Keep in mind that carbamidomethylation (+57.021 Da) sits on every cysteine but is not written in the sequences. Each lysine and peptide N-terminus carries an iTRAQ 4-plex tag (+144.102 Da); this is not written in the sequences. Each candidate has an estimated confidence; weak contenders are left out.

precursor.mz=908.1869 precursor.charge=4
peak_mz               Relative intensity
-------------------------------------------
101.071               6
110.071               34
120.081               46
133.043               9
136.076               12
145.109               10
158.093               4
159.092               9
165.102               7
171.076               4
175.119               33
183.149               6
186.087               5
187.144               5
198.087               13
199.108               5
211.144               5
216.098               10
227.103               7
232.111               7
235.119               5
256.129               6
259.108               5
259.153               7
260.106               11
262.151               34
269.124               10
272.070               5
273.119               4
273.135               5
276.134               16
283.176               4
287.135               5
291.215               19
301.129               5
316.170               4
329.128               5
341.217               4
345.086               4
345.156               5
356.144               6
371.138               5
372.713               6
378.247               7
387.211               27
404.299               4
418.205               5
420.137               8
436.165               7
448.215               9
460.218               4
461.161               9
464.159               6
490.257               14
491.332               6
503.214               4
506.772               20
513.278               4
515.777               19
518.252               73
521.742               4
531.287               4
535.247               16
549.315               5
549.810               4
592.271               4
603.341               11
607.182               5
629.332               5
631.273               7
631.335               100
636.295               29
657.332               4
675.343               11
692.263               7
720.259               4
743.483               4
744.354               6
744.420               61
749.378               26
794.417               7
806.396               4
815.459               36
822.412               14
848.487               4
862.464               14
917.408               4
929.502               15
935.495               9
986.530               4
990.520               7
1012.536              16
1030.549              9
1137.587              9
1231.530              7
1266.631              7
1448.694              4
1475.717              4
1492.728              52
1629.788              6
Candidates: {"NQMILANTLFQCVCYHPEEFQIITSGTDR": "99%"}
Precursor error: -1.4 ppm
Explained intensity: 71%
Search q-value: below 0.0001
From protein: Cilia- and flagella-associated protein 52 (Cfap52, Q5F201)
Species: Mus musculus
Measured neutral mass: 3628.718 Da
Order taken from the database: L9-Y15, P17-E18, G26-D28
Peak labels: y1+ (175.119) | y4+ (448.215) | y5+ (535.247) | y6+ (636.295) | y7+ (749.378) | y8+ (862.464) | y9+ (990.520) | y10+ (1137.587) | y11+ (1266.631) | y13+ (1492.728) | y14+ (1629.788) | b1+ (259.153) | b2+ (387.211) | b3+ (518.252) | b4+ (631.335) | b5+ (744.420) | b6+ (815.459) | b7+ (929.502) | b8+ (1030.549) | y1-NH3+ (158.093) | y2-NH3+ (273.119) | y4-NH3++ (216.098) | y14-H2O++ (806.396) | b8-H2O+ (1012.536) | a3+ (490.257) | a4+ (603.341) | internal-AN (186.087) | internal-PE-CO (199.108) | internal-PE (227.103) | internal-QM-CO (232.111) | internal-HP (235.119) | internal-QM (260.106) | internal-ANT-H2O (269.124) | internal-YH-CO (273.135) | internal-FQ (276.134) | internal-ANT (287.135) | internal-YH (301.129) | internal-PEE (356.144) | internal-CVC (420.137) | internal-FQC (436.165) | internal-CYH (461.161) | internal-PEEF (503.214) | internal-PEEFQ (631.273) | internal-PEEFQI (744.354) | immonium Q (101.071) | immonium H (110.071) | immonium F (120.081) | immonium C(cam) (133.043) | immonium Y (136.076) | whole tag (145.109)

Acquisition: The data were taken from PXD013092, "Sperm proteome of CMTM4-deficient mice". The sample comes from Mus musculus. Sample conditions: material: sperm; itraq mix: Cmtm4 knockout and wild type. Digest: trypsin. These spectra were measured on Q Exactive.